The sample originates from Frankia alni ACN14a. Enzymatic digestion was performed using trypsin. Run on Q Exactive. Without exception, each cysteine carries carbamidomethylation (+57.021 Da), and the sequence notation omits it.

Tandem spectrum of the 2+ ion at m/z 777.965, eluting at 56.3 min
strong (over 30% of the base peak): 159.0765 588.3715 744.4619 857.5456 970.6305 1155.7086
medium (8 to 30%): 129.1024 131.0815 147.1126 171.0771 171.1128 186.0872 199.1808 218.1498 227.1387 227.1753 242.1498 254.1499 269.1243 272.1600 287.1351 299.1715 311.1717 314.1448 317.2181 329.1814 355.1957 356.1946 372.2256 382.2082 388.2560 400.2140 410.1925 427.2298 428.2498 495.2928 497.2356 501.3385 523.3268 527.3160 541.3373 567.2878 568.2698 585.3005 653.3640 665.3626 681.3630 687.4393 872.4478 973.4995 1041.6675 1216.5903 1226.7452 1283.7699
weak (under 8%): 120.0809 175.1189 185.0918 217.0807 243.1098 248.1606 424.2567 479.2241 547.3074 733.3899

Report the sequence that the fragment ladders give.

The precursor is at m/z 777.965, its charge is 2+, and its neutral mass is 1553.915 Da.

Series: y; read from: C-terminus; start: water plus a proton (19.018):
y1 147.1126: +128.0948 = K
y2 218.1498: +71.0372 = A
y3 317.2181: +99.0683 = V
y4 388.2560: +71.0379 = A
y5 501.3385: +113.0825 = L/I
y6 588.3715: +87.0330 = S
y7 687.4393: +99.0678 = V
y8 744.4619: +57.0226 = G
y9 857.5456: +113.0837 = L/I
y10 970.6305: +113.0849 = L/I
y11 1041.6675: +71.0370 = A
y12 1155.7086: +114.0411 = N
y13 1226.7452: +71.0366 = A
y14 1283.7699: +57.0247 = G
Whole peptide (MH+) minus the last y ion: 271.15 = an unread stretch

b ions, from the N-terminus, starting at a proton (1.007):
b2 159.0765: +158.0692 = a gap (could be A + S, or G + T, in either order)
b3 272.1600: +113.0835 = L/I
b4 329.1814: +57.0214 = G
b 585.3005: +256.1191 = perhaps Q + Q

These singly charged ions give only part of the sequence: [158.0692 Da]LGANALLGVSLAVAK. Leu and Ile weigh the same, so both are written L.

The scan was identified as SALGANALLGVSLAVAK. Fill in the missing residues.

- SA: calculated 158.069, observed 158.0692
Peptide mass: 1553.914 Da (calculated).

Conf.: 99%
Peak annotations:
ion	m/z
y(1)-H2O	129.1024
a(2)	131.0815
y(1)	147.1126
b(2)	159.0765
LG internal	171.1128
AN internal	186.0872
LL-CO internal	199.1808
y(2)	218.1498
LL internal	227.1753
ALG internal	242.1498
GAN internal	243.1098
b(3)-H2O	254.1499
b(3)	272.1600
NAL internal	299.1715
b(4)-H2O	311.1717
GANA internal	314.1448
y(3)	317.2181
b(4)	329.1814
LGAN internal	356.1946
b(5)-H2O	382.2082
y(4)	388.2560
b(6)-NH3	497.2356
y(5)	501.3385
b(7)-H2O	567.2878
b(7)-NH3	568.2698
b(7)	585.3005
y(6)	588.3715
b(8)-NH3	681.3630
y(7)	687.4393
y(8)	744.4619
y(9)	857.5456
y(10)	970.6305
y(11)	1041.6675
y(12)	1155.7086
y(13)	1226.7452
y(14)	1283.7699